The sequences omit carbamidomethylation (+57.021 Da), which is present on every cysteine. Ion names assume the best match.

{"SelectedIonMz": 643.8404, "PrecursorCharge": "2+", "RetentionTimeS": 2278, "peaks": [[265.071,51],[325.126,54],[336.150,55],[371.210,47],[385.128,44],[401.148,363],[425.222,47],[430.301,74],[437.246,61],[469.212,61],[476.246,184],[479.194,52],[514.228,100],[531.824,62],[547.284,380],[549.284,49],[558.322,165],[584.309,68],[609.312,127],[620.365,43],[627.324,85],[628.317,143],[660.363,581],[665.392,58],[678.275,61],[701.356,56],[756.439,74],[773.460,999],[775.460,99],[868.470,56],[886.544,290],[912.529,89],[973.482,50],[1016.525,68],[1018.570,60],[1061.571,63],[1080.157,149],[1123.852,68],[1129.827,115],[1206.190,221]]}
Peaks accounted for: y9+ (773.46), y8+ (660.36), y7+ (547.28), b4+ (401.15), y10+ (886.54), y6+ (476.25), b6-H2O+ (609.31), b5+ (514.23), b6+ (627.32), y9-NH3+ (756.44), b9+ (868.47)
Likeliest peptide: DGPMIIIAGAGSGK
Reliability: probable, 90%
Other candidates: nothing close
Mods: none
Monoisotopic mass: 1285.6700 Da
Mass error: -2.9 ppm
Bond coverage: 6 of 13
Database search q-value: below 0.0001

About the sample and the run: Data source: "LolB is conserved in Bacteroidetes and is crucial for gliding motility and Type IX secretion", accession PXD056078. The analysed material came from Flavobacterium johnsoniae. Protease: trypsin. MS/MS acquired on timsTOF Pro.